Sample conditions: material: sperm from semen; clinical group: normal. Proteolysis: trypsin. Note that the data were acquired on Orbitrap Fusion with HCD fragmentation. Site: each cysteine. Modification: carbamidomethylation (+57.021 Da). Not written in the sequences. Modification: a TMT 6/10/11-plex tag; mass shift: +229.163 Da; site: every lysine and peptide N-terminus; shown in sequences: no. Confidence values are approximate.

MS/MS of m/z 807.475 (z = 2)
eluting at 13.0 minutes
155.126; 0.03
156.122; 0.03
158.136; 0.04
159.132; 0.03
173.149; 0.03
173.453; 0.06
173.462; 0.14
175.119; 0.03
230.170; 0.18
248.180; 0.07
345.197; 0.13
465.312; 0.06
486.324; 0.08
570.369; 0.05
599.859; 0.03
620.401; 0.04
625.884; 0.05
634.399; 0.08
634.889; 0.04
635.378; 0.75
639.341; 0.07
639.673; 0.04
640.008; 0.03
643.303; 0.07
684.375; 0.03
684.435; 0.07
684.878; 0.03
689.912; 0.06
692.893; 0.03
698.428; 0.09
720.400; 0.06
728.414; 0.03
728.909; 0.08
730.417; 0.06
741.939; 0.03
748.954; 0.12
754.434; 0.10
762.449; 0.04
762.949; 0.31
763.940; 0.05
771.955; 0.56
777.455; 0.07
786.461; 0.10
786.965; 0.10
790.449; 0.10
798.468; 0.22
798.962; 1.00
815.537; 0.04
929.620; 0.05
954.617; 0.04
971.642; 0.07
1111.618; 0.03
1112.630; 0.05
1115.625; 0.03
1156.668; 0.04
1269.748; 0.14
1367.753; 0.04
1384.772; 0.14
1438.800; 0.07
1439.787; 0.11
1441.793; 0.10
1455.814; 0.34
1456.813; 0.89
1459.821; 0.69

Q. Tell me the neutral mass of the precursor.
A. Computed: 1612.935 Da. Method: (m/z − 1.00728) × 2.

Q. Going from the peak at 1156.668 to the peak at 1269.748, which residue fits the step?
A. Subtraction gives 113.080, which matches the residue mass of leucine or isoleucine (L/I) (113.084).

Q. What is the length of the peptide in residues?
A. 10 amino acid residues.

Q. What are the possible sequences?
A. DLKRPAQQEA
Match confidence: 99%
Not ruled out: -

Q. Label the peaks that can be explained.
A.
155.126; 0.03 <?>
156.122; 0.03 <?>
158.136; 0.04 <?>
159.132; 0.03 <?>
173.149; 0.03 <?>
173.453; 0.06 <?>
173.462; 0.14 <?>
175.119; 0.03 <?>
230.170; 0.18 <tag ion>
248.180; 0.07 <?>
345.197; 0.13 <b1>
465.312; 0.06 <?>
486.324; 0.08 <?>
570.369; 0.05 <b6++>
599.859; 0.03 <?>
620.401; 0.04 <?>
625.884; 0.05 <b7-NH3++>
634.399; 0.08 <b7++>
634.889; 0.04 <?>
635.378; 0.75 <y9++>
639.341; 0.07 <?>
639.673; 0.04 <?>
640.008; 0.03 <?>
643.303; 0.07 <y6>
684.375; 0.03 <?>
684.435; 0.07 <?>
684.878; 0.03 <?>
689.912; 0.06 <b8-NH3++>
692.893; 0.03 <?>
698.428; 0.09 <b8++>
720.400; 0.06 <?>
728.414; 0.03 <?>
728.909; 0.08 <?>
730.417; 0.06 <?>
741.939; 0.03 <?>
748.954; 0.12 <?>
754.434; 0.10 <b9-NH3++>
762.449; 0.04 <?>
762.949; 0.31 <b9++>
763.940; 0.05 <?>
771.955; 0.56 <?>
777.455; 0.07 <?>
786.461; 0.10 <?>
786.965; 0.10 <?>
790.449; 0.10 <?>
798.468; 0.22 <precursor-H2O++>
798.962; 1.00 <precursor-NH3++>
815.537; 0.04 <b3>
929.620; 0.05 <?>
954.617; 0.04 <b4-NH3>
971.642; 0.07 <b4>
1111.618; 0.03 <?>
1112.630; 0.05 <?>
1115.625; 0.03 <?>
1156.668; 0.04 <y8>
1269.748; 0.14 <y9>
1367.753; 0.04 <?>
1384.772; 0.14 <?>
1438.800; 0.07 <?>
1439.787; 0.11 <?>
1441.793; 0.10 <?>
1455.814; 0.34 <?>
1456.813; 0.89 <?>
1459.821; 0.69 <?>

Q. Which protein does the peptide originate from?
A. Calcium-binding protein 39 (CAB39, Q9Y376), residues 332 to 341.

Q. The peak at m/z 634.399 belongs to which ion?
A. The identity of the m/z 634.399 peak is b7++: the first 7 residues (DLKRPAQ), charge 2+.

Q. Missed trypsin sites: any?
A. 1 missed, following K3.